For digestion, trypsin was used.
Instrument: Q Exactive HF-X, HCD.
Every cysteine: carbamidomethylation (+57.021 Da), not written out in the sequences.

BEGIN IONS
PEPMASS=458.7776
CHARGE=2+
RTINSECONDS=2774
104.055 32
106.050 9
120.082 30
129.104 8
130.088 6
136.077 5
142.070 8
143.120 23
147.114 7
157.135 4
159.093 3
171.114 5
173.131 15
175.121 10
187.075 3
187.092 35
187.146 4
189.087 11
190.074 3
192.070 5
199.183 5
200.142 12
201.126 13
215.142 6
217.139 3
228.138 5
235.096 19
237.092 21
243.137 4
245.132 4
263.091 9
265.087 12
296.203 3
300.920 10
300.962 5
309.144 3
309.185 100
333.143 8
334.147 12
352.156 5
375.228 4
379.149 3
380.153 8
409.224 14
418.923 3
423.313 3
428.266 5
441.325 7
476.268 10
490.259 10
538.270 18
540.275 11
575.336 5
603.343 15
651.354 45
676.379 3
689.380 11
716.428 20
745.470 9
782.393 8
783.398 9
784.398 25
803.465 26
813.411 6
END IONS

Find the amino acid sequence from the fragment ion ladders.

From precursor m/z 458.7776 and charge 2+, the neutral mass comes to 915.541 Da.

y series, read from the C-terminus, beginning at water plus a proton (19.018):
y1 147.114: +128.096 = K
y3 375.228: +228.114 = maybe D + L/I, or E + V; order not shown
y4 490.259: +115.031 = D
y5 603.343: +113.084 = L/I
y6 716.428: +113.085 = L/I
y7 803.465: +87.037 = S
Remainder from the last y ion to MH+: 113.08 = L/I

Together the steps give LSLLD<gap 228.114>K, with each open stretch written as its mass. L stands for leucine or isoleucine, which have the same mass.

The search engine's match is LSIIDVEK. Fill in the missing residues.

228.114: VE, 228.111 by calculation
Calculated mass 915.528 Da; observed 915.541 Da.

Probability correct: 0.99
Matched peaks: 129.104: y1-H2O | 130.088: y1-NH3 | 147.114: y1 | 173.131: a2 | 201.126: b2 | 296.203: b3-H2O | 375.228: y3 | 490.259: y4 | 603.343: y5 | 716.428: y6 | 803.465: y7
Likely also present: MMLEFSR, 2+, precursor 457.22. Ions: 175.121: y1 | 263.091: b2 | 409.224: y3 | 538.270: y4 | 651.354: y5 | 782.393: y6